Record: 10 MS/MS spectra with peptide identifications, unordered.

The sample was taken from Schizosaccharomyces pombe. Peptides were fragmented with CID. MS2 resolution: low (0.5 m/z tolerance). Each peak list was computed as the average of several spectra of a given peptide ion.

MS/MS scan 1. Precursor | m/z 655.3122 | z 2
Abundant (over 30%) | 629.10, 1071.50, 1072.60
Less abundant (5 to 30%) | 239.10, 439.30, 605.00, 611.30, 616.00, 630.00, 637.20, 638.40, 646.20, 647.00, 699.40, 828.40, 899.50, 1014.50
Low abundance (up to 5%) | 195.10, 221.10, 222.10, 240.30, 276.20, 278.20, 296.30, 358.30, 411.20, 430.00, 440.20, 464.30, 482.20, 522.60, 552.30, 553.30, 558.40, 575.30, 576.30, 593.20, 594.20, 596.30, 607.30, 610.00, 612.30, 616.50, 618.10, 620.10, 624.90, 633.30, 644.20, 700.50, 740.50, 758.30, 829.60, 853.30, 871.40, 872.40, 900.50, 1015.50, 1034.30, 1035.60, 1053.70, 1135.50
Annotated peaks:
ion	m/z
b2	239.10
y2	276.20
b4	411.20
y3	439.30
y3 13C	440.20
b5	482.20
y4	552.30
y4 13C	553.30
b6-18	593.20
y10^2+	605.00
b6	611.30
b6 13C	612.30
p-18^2+	646.20
y5	699.40
y5 13C	700.50
b7	758.30
y6	828.40
y6 13C	829.60
b8	871.40
b8 13C	872.40
y7	899.50
y7 13C	900.50
y8	1014.50
y8 13C	1015.50
y9	1071.50
y9 13C	1072.60
b10	1135.50
Top candidate: THGDAEFLYTR
Chance of being right: 99%
Runners-up: none in contention
Elemental formula: C58H84N16O19 | Bonds covered: 10 of 10

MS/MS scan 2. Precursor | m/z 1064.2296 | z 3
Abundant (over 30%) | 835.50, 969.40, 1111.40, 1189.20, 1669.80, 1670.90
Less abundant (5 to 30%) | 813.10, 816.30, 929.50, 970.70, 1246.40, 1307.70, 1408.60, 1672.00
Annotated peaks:
ion	m/z
b7	813.10
y7	816.30
y15^2+	835.50
y8	929.50
b8	969.40
y21^2+	1111.40
y22^2+	1189.20
y23^2+	1246.40
b12	1307.70
b13 or b26^2+	1408.60
y15	1669.80
y15 13C	1670.90
Top candidate: SWILEALRPGAITIPDDGLNELNNNVVEK
Chance of being right: 90%
Runners-up: none in contention
Elemental formula: C141H228N38O46 | Bonds covered: 7 of 28

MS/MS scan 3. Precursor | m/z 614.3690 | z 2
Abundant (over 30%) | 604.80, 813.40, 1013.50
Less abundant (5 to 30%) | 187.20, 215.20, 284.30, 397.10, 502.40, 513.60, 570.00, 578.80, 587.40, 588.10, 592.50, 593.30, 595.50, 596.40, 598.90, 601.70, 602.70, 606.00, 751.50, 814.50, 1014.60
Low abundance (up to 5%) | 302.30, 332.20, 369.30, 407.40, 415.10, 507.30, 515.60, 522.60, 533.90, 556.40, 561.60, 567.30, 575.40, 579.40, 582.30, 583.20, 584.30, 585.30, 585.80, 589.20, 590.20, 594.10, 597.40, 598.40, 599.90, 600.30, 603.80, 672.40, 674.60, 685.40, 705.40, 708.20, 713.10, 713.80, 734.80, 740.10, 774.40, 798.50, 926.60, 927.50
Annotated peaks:
ion	m/z
a2	187.20
b2	215.20
b3-18	284.30
b3	302.30
y4	332.20
b4-18	397.10
y6	502.40
b6-18	595.50
y9	813.40
y9 13C	814.50
y10	926.60
y11	1013.50
y11 13C	1014.60
Top candidate: TISIPTIGIGAGK
Chance of being right: 90%
Runners-up: none in contention
Elemental formula: C55H98N14O17 | Bonds covered: 5 of 12

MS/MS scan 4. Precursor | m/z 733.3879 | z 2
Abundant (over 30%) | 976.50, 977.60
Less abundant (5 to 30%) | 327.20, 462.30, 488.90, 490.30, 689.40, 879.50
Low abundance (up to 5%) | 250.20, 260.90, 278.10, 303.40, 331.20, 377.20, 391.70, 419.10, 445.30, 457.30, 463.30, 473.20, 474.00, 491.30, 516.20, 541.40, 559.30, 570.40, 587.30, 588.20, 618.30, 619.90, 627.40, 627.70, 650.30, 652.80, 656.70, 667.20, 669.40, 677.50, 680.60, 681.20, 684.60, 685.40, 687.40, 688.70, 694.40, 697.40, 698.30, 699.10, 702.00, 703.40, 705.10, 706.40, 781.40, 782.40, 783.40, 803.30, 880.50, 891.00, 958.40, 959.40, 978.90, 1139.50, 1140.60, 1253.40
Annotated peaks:
ion	m/z
b3	327.20
a4	462.30
y9^2+	488.90
b4	490.30
b5	587.30
y11^2+	627.40
y6	685.40
b7	781.40
y7	782.40
y7 13C	783.40
y8	879.50
y8 13C	880.50
y9	976.50
y9 13C	977.60
y10	1139.50
y10 13C	1140.60
Top candidate: VINYPPPPPTENK
Chance of being right: 99%
Runners-up: none in contention
Elemental formula: C68H104N16O20 | Bonds covered: 6 of 12

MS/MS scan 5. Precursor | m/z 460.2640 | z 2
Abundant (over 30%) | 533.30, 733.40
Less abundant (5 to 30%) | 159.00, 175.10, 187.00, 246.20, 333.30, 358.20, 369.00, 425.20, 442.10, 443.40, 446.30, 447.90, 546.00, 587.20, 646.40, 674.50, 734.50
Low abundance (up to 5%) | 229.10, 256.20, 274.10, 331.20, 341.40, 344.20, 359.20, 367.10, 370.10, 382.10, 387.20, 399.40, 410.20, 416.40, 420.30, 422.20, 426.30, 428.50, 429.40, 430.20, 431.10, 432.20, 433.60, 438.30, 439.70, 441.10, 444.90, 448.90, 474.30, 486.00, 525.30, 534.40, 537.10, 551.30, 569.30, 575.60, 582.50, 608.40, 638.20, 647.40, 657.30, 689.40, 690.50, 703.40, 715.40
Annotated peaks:
ion	m/z
a2	159.00
y1	175.10
b2	187.00
y2-17	229.10
b3	274.10
y3	333.30
y7-18^2+	358.20
b4	387.20
y4	446.30
b5	474.30
y5	533.30
y5 13C	534.40
b6-18	569.30
y6	646.40
y6 13C	647.40
b7	674.50
y7-18	715.40
y7	733.40
y7 13C	734.50
Top candidate: SVSLSLSAR
Chance of being right: 99%
Runners-up: none in contention
Elemental formula: C38H70N12O14 | Bonds covered: 7 of 8

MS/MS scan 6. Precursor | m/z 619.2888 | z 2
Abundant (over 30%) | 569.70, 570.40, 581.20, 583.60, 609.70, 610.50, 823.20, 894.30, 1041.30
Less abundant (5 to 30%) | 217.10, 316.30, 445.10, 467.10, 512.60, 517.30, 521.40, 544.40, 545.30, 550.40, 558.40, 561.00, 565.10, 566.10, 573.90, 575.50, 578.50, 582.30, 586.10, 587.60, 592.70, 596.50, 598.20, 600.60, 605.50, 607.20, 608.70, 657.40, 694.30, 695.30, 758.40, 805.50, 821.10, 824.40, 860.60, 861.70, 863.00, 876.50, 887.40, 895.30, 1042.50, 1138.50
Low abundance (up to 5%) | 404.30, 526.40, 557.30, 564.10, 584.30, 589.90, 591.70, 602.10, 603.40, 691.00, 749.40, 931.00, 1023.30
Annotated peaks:
ion	m/z
a3	316.30
y3	467.10
y8^2+	521.40
b5	544.40
b5 13C	545.30
y4-17	564.10
y9^2+	569.70
y4	581.20
y4 13C	582.30
b6	657.40
y5	694.30
y5 13C	695.30
y6	823.20
y7	894.30
y7 13C	895.30
y8-18	1023.30
y8	1041.30
y8 13C	1042.50
y9	1138.50
Top candidate: VPFAEINC(+57.02)C(+57.02)K
Chance of being right: 99%
Runners-up: none in contention
Elemental formula: C53H84N14O16S2 | Bonds covered: 7 of 9

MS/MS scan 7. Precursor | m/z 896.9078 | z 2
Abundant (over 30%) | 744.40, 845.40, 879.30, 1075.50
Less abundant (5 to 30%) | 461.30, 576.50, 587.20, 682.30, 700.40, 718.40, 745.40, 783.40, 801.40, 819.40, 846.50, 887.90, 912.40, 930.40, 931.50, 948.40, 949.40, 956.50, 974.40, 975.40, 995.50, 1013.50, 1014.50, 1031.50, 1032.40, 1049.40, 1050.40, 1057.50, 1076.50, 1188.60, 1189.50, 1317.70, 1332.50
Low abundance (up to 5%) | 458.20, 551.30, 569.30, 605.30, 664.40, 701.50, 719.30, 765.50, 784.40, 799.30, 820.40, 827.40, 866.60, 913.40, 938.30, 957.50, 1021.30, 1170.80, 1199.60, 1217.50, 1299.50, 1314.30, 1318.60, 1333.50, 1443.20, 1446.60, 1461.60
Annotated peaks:
ion	m/z
b5-18	458.20
y4	461.30
b6-18	587.20
b6	605.30
b7-18	700.40
b7-18 13C	701.50
b7	718.40
b7 13C	719.30
y7	744.40
y7 13C	745.40
b8-18	801.40
b8	819.40
b8 13C	820.40
y8-18	827.40
y8	845.40
y8 13C	846.50
p-18^2+	887.90
b9-18	930.40
b9-18 13C	931.50
b9	948.40
b9 13C	949.40
y9-18	956.50
y9	974.40
y9 13C	975.40
b10-18	1031.50
b10-18 13C	1032.40
b10	1049.40
b10 13C	1050.40
y10-18	1057.50
y10	1075.50
y10 13C	1076.50
y11	1188.60
y11 13C	1189.50
b12-18	1199.60
b12	1217.50
y12	1317.70
y12 13C	1318.60
b13	1332.50
b13 13C	1333.50
y13	1446.60
b14	1461.60
Top candidate: TGSTEELTETPADENAK
Chance of being right: 99%
Runners-up: none in contention
Elemental formula: C72H117N19O34 | Bonds covered: 10 of 16

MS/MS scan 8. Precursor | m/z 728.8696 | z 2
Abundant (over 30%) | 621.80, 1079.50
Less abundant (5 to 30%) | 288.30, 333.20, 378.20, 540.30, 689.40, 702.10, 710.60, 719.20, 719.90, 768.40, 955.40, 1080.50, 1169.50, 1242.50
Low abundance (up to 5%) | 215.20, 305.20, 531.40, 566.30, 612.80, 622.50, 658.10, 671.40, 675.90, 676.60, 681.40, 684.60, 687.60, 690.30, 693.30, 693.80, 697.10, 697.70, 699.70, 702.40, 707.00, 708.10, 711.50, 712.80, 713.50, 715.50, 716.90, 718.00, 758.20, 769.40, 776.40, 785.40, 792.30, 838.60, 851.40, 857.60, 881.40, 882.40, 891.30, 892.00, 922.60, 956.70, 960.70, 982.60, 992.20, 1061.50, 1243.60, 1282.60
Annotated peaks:
ion	m/z
b2	215.20
y2	288.30
b3	378.20
y9^2+	540.30
y4	566.30
y10-18^2+	612.80
y10^2+	621.80
b6-18	671.40
y5	681.40
b6	689.40
b6 13C	690.30
p-18^2+	719.90
y6	768.40
y6 13C	769.40
b7	776.40
y7	881.40
y7 13C	882.40
y8	982.60
y9-18	1061.50
y9	1079.50
y9 13C	1080.50
b10	1169.50
y10	1242.50
y10 13C	1243.60
b11	1282.60
Top candidate: TLYPTLSDYDIR
Chance of being right: 99%
Runners-up: none in contention
Elemental formula: C66H101N15O22 | Bonds covered: 9 of 11

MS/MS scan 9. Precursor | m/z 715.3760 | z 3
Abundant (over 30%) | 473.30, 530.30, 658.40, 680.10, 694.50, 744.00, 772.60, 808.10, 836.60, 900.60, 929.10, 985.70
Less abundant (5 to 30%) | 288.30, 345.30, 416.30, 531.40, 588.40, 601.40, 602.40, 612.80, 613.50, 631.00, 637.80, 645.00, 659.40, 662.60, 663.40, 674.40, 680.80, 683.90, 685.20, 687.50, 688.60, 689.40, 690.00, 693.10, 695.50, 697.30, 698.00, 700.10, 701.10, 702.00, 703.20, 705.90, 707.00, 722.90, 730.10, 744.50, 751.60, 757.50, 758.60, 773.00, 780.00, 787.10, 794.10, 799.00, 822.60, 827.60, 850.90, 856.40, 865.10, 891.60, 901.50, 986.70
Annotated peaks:
ion	m/z
y2	288.30
y3	345.30
y4	416.30
y5 or b4	473.30
y6	530.30
y6 13C	531.40
y7	601.40
y7 13C	602.40
b11^2+	645.00
y8	658.40
y8 13C	659.40
b12^2+	694.50
b13^2+	744.00
y9	757.50
b14^2+	772.60
b15-18^2+	799.00
b15^2+	808.10
b16-18^2+ or y17-18^2+	827.60
y17^2+ or b16^2+	836.60
b17^2+	865.10
b18-18^2+	891.60
b18^2+	900.60
b19^2+	929.10
b20^2+	985.70
Top candidate: YPVIDHTYDAIVVGAGGAGLR
Chance of being right: 99%
Runners-up: none in contention
Elemental formula: C97H150N26O29 | Bonds covered: 9 of 20

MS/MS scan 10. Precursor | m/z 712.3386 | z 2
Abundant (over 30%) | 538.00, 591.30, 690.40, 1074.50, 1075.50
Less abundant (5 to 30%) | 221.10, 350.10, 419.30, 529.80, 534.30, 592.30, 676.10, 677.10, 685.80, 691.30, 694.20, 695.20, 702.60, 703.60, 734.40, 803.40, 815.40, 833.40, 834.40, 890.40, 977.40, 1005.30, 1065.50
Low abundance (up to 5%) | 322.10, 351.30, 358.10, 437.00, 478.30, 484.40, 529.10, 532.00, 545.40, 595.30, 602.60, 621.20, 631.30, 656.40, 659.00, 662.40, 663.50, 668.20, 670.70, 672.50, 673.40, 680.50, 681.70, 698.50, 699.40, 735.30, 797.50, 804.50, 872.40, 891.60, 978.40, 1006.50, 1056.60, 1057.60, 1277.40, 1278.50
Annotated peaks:
ion	m/z
b2	221.10
a3	322.10
b3	350.10
b3 13C	351.30
y4	419.30
y11^2+	538.00
y6	591.30
y6 13C	592.30
b6	621.20
y7	690.40
y7 13C	691.30
p-18^2+	703.60
b7	734.40
b7 13C	735.30
y8	803.40
y8 13C	804.50
b8-18	815.40
b8	833.40
b8 13C	834.40
b9 or y9	890.40
y11-18	1056.60
y11	1074.50
y11 13C	1075.50
Top candidate: YGEPSSLVGDSANK
Chance of being right: 99%
Runners-up: none in contention
Elemental formula: C60H94N16O24 | Bonds covered: 6 of 13